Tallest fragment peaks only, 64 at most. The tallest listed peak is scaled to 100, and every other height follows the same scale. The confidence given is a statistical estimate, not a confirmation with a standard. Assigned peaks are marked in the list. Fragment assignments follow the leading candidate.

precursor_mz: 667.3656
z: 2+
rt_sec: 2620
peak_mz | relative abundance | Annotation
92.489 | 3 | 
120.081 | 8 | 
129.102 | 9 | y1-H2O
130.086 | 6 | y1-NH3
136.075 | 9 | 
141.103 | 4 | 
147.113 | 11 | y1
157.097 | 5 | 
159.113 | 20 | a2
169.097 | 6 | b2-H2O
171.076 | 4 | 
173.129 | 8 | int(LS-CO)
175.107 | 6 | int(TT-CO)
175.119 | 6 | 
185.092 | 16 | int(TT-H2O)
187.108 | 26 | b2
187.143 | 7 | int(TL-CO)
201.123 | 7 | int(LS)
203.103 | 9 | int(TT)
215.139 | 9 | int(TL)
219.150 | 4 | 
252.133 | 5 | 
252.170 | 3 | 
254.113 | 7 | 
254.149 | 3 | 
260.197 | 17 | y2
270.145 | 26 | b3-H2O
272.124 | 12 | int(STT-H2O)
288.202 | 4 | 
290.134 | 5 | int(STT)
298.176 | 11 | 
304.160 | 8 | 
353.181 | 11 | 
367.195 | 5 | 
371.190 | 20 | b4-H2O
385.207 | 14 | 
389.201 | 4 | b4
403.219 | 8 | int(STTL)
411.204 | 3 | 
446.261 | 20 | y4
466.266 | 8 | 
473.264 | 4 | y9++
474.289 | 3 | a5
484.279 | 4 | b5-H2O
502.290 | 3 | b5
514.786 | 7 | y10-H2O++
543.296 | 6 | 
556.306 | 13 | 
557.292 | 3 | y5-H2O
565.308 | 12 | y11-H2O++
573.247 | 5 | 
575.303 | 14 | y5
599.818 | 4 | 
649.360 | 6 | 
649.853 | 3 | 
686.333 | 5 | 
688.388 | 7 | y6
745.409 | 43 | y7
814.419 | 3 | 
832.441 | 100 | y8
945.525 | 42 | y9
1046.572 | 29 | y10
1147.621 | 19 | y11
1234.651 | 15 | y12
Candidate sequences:
1. VSTTLSGLEGELK (0.99)
Mods: none | Theoretical neutral mass: 1332.7137 Da | Mass error: +2.2 ppm | Intensity explained: 77% | Cleavages seen: 11 of 12 | Protein: arginine kinase (PSYICH_LOCUS4145, A0A9P0CNS8) | Protein positions: 152-164 | Measured neutral mass: 1332.717 Da

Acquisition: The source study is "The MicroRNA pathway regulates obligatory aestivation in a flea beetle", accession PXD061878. In terms of species, the sample is from Psylliodes chrysocephalus. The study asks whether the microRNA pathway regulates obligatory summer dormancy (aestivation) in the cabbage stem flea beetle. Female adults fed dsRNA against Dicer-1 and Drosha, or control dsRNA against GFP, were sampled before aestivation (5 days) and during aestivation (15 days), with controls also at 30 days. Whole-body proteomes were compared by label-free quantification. Experimental condition: material: whole body, adult females (pool of 4). The enzyme used for digestion was trypsin. MS2 spectra: HCD, acquired on Q Exactive.